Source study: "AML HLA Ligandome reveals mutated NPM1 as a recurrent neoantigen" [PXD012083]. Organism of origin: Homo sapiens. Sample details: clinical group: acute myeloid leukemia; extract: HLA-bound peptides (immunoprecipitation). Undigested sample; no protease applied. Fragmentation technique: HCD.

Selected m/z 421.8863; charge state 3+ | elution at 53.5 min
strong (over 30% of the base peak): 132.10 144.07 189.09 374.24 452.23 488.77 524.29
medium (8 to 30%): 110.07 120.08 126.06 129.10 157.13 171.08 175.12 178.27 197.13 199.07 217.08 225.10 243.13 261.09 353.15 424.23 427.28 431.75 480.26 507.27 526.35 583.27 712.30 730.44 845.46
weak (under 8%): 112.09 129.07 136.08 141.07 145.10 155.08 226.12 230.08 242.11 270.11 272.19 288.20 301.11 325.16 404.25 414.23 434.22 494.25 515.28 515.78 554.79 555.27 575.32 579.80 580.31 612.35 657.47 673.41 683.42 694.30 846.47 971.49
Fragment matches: y1 = 175.12 | y2 = 288.20 | y4^2+ = 272.19 | y6^2+ = 374.24 | y7^2+ = 431.75 | y8^2+ = 488.77 | y9^2+ = 524.29 | b2 = 217.08 | y3-NH3 = 427.28 | y4-NH3 = 526.35 | y5-NH3 = 673.41 | y6-NH3 = 730.44 | y7-NH3 = 845.46 | y8-NH3^2+ = 480.26 | y9-H2O^2+ = 515.28 | y9-NH3^2+ = 515.78 | b2-H2O = 199.07 | b3-H2O = 270.11 | a2 = 189.09 | internal-ND = 230.08 | internal-AND = 301.11 | immonium R-NH3 = 112.09 | immonium F = 120.08
Top candidate: DTANDGFVRLR 99%
PTMs: none; Formula: C53H86N18O18; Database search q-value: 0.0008; Stretches of unproven order: D1-T2, G6-F7, V8-R9